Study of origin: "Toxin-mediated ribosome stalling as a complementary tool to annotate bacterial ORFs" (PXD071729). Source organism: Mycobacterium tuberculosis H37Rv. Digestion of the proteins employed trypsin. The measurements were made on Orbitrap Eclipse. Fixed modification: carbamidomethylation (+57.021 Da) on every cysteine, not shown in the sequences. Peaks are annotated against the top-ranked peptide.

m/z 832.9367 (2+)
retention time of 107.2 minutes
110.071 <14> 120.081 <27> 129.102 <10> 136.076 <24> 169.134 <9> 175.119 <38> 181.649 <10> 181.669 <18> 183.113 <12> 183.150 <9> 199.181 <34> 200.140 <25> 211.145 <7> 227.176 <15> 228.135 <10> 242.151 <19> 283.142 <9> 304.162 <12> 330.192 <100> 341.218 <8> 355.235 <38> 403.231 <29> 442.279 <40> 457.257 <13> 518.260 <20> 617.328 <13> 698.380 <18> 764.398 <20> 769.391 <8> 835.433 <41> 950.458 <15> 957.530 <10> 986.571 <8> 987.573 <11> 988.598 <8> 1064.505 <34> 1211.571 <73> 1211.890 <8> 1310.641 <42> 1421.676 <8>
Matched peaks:
175.119 y1 +R
304.162 y2 +E
403.231 y3 +V
518.260 y4 +D
617.328 y5 +V
764.398 y6 +F
835.433 y7 +A
950.458 y8 +D
1064.505 y9 +N
1211.571 y10 +F
1310.641 y11 +V
227.176 b2 +IL
355.235 b3 +Q
1421.676 y12-NH3
199.181 a2
200.140 int(QV-CO)
228.135 int(QV)
242.151 int(LQ)
341.218 int(LQV)
120.081 Imm-F
Possible identities:
1. ILQVFNDAFVDVER (high, 99%)
Formula: C76H117N19O23
Precursor mass error: +1.1 ppm
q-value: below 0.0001
Protein match: Chromosome partition protein Smc (smc, P9WGF3)
Observed mass: 1663.859 Da
Residues the ladder does not order: none